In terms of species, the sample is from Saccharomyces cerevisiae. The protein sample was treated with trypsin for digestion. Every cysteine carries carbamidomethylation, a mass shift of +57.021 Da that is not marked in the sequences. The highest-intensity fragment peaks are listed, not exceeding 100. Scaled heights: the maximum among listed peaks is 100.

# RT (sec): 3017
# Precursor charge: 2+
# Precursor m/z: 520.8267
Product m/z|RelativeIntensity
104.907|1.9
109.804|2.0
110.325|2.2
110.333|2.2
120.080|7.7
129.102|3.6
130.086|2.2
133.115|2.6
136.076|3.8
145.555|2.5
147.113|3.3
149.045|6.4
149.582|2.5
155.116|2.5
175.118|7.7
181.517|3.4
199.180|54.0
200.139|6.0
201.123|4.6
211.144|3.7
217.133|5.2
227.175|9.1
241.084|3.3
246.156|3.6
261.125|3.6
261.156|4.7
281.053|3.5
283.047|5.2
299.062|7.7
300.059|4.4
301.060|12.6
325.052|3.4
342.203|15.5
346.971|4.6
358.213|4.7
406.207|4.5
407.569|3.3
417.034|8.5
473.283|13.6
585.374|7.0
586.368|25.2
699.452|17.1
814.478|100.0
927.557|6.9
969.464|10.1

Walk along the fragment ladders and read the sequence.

A neutral mass of 1039.639 Da follows from the precursor at m/z 520.8267 with charge 2+.

y series (read from the C-terminus; start 19.018, water plus a proton):
y1 175.118: +156.100 = R
y 473.283: +298.165 = an unassigned stretch
y 586.368: +113.085 = L/I
y 699.452: +113.084 = L/I
y 814.478: +115.026 = D
y 927.557: +113.079 = L/I
Spacing between the final y ion and MH+: 113.09 = L/I

Beginning at a proton (1.007), read the b ions from the N-terminus:
b2 227.175: +226.168 = a mass that would fit L/I + L/I
b3 342.203: +115.028 = D

Together the steps give LLDLL<gap 298.165>R, with each open stretch written as its mass. Each L may be isoleucine.

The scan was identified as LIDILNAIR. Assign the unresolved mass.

NAI weighs 298.164, for the gap of 298.165.
Calculated mass 1039.639 Da; observed 1039.639 Da.

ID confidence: 99%
Fragment annotation:
mz,ion
175.118,y1
199.180,a2
227.175,b2
342.203,b3
473.283,y4
586.368,y5
699.452,y6
814.478,y7
927.557,y8